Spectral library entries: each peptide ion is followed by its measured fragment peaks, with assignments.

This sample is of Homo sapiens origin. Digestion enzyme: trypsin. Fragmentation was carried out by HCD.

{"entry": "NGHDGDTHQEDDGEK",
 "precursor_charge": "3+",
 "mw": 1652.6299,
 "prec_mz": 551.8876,
 "mzs": [110.072, 129.103, 529.729, 147.114, 436.729, 673.266, 546.210, 130.087, 494.865, 333.178, 820.332, 596.209, 513.871, 530.223, 417.660, 448.206, 175.120, 309.132, 519.770, 544.752, 403.666, 517.532, 692.276, 479.201, 239.116, 195.089, 803.314, 517.204, 690.249, 604.216, 291.122, 540.535, 661.249, 521.701, 533.242, 425.140, 396.159, 615.749, 697.260, 1474.947],
 "intensities": [100, 39, 38, 37, 31, 31, 29, 26, 24, 23, 21, 21, 19, 18, 17, 16, 15, 10, 9, 9, 9, 9, 9, 7, 7, 7, 7, 7, 7, 6, 6, 6, 6, 6, 6, 5, 5, 5, 5, 5],
 "label": ["H immonium", "y1-H2O", "y9++", "y1", "", "y12++", "b10++", "y1-NH3", "y13+++", "y3", "y7", "b6", "y14+++", "", "b8++", "y4", "", "b3", "", "", "", "", "y6", "y8++", "int TH", "int GH", "y7-NH3", "", "", "", "b3-H2O", "", "b12++", "", "", "int HDGD", "", "y11++", "b7", ""]}
Conf.: secure, 99%

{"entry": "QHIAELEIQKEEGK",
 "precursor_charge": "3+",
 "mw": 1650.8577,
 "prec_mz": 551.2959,
 "mzs": [249.098, 110.072, 102.056, 545.625, 129.103, 120.081, 136.076, 529.272, 545.291, 293.107, 204.135, 130.065, 593.271, 718.372, 221.104, 590.311, 637.333, 562.263, 701.348, 803.399, 201.124, 561.279, 693.878, 147.113, 175.120, 239.114, 159.092, 130.086, 745.351, 522.238, 101.071, 831.452, 809.343, 137.116, 248.114, 133.127, 116.071, 530.224, 219.113, 362.183],
 "intensities": [100, 98, 93, 81, 73, 71, 66, 56, 53, 50, 49, 49, 46, 43, 43, 40, 40, 38, 35, 35, 35, 33, 32, 32, 32, 30, 19, 19, 19, 19, 19, 18, 18, 17, 17, 17, 16, 16, 16, 15],
 "label": ["b2-NH3", "H immonium", "E immonium", "p-NH3+++", "y1-H2O", "", "", "", "p-H2O+++", "", "y2", "", "", "y6", "", "y5", "y11++", "b5-NH3", "y6-NH3", "b7-H2O", "", "b5-H2O", "y12++", "y1", "", "", "", "y1-NH3", "", "", "a1", "y7", "", "", "b2-H2O", "", "", "", "", "b3-NH3"]}
Conf.: secure, 99%

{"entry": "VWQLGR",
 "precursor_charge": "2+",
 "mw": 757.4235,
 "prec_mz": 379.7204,
 "mzs": [473.285, 659.365, 127.087, 258.161, 345.226, 456.259, 175.120, 455.275, 187.087, 385.257, 286.156, 159.092, 199.181, 120.082, 313.159, 170.061, 132.081, 498.343, 401.216, 232.141, 129.103, 197.129, 272.173, 255.991, 227.176, 321.673, 147.114, 438.247, 158.094, 329.196, 547.347, 330.187, 215.115, 315.145, 130.087, 512.286, 110.072, 298.119, 517.338, 185.166],
 "intensities": [100, 50, 36, 27, 25, 22, 18, 17, 17, 17, 14, 13, 12, 11, 10, 9, 9, 9, 9, 9, 8, 6, 5, 5, 5, 5, 5, 4, 4, 4, 4, 4, 4, 4, 4, 3, 3, 3, 3, 3],
 "label": ["y4", "y5", "", "a2", "y3", "y4-NH3", "y1", "y4-H2O", "", "", "b2", "W immonium", "", "", "", "", "", "", "", "y2", "", "", "", "", "", "y5-NH3++", "", "", "y1-NH3", "", "", "y5++", "y2-NH3", "int WQ", "", "", "", "", "", ""]}
Conf.: secure, 99%